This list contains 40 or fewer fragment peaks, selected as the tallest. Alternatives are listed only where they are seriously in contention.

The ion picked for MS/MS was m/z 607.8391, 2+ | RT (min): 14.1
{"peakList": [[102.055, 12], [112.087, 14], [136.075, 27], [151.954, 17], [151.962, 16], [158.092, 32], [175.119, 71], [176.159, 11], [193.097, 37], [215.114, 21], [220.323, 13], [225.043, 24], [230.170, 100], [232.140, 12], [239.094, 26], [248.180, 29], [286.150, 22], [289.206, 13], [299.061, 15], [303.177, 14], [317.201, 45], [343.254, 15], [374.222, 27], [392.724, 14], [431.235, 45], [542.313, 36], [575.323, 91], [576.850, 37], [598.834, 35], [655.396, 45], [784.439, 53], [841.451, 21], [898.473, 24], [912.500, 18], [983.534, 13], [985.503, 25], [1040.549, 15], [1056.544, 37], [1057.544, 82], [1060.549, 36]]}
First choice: (tmt)-SGPALEQAGR, probability 99%
Chemical formula: C48[13C]4H88N15[15N]O17
Monoisotopic mass: 1213.6618 Da
Mass error: +1.5 ppm
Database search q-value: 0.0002
Observed mass: 1213.664 Da
Fragment matches: [(175.119, "y1"), (232.140, "y2"), (303.177, "y3"), (431.235, "y4"), (841.451, "y8"), (898.473, "y9"), (317.201, "b1"), (374.222, "b2"), (542.313, "b4"), (655.396, "b5"), (784.439, "b6"), (912.500, "b7"), (983.534, "b8"), (1040.549, "b9"), (158.092, "y1-NH3"), (215.114, "y2-NH3"), (286.150, "y3-NH3"), (289.206, "a1"), (598.834, "p-H2O²⁺"), (102.055, "immonium E"), (112.087, "immonium R-NH3"), (230.170, "whole tag")]

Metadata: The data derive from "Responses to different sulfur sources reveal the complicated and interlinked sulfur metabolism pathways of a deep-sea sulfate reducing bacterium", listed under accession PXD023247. Sample from Oceanidesulfovibrio marinus. The sample: run type: fraction series; strain: CS1; material: cells. The digestion used trypsin. Instrument: Q Exactive Plus; fragmentation: HCD.